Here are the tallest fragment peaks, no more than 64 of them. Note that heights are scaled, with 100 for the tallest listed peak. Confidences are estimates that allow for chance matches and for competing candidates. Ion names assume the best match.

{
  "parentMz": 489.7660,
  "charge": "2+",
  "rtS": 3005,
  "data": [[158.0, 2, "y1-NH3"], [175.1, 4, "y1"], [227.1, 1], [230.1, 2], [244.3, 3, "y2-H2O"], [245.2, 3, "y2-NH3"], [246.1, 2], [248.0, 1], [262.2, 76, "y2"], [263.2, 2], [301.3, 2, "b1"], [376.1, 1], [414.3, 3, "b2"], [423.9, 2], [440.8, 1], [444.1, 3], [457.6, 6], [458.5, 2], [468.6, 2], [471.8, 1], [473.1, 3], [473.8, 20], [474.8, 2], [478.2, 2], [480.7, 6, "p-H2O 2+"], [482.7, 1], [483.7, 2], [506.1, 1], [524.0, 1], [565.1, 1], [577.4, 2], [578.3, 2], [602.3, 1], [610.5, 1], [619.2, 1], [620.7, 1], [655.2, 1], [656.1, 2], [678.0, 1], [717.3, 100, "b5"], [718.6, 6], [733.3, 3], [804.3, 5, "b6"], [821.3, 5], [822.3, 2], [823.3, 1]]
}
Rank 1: [TMT6plex]-AIGMDSR
Match confidence: confident, 98%
Modifications: a TMT 6/10/11-plex tag on the N-terminus; Chemical formula: C37[13C]4H72N11[15N]O13S; Calculated monoisotopic mass: 977.5167 Da; Matched intensity: 70%; Stretches of unproven order: G3-D5

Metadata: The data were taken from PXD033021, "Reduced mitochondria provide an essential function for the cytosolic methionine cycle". The sample material stems from Paratrimastix pyriformis. Sample details: material: cells; tmt channels: differential centrifugation subcellular fractions (LOPIT). Enzymatic digestion was performed using trypsin. Instrument = Orbitrap Fusion; fragmentation = CID. MS2 resolution: low (0.5 m/z tolerance).